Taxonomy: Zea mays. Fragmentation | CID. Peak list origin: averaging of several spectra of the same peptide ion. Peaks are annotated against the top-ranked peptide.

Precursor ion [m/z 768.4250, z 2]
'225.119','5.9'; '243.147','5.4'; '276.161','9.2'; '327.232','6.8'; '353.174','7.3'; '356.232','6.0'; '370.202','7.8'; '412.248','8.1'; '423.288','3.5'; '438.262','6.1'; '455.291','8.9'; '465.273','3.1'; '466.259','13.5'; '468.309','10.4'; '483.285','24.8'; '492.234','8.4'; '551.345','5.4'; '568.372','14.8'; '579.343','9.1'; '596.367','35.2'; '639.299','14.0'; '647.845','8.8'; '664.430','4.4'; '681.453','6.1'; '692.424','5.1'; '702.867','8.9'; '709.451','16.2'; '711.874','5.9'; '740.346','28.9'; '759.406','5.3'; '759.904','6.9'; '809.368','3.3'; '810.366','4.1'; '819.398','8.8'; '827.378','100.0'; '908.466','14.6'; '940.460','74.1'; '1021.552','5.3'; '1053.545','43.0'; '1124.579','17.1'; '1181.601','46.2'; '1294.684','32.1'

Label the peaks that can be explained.
827.378 y7 | 940.460 y8 | 1181.601 y11 | 1053.545 y9 | 596.367 b6 | 1294.684 y12 | 740.346 y6 | 483.285 b5 | 1124.579 y10 | 709.451 b7 | 568.372 a6 | 639.299 y5 | 466.259 b5-NH3 | 276.161 y2 | 579.343 b6-NH3 | 702.867 y13-H2O²⁺ | 455.291 a5 | 647.845 y12²⁺ | 492.234 y4 | 412.248 b4 | 370.202 int(QLGA) | 759.904 prec-NH3²⁺ | 327.232 a3 | 681.453 a7 | 225.119 b2-NH3 | 711.874 y13²⁺ | 759.406 prec-H2O²⁺ | 692.424 b7-NH3 | 809.368 y7-H2O | 465.273 b5-H2O

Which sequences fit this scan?
LQLGALISTFTDTR, very strong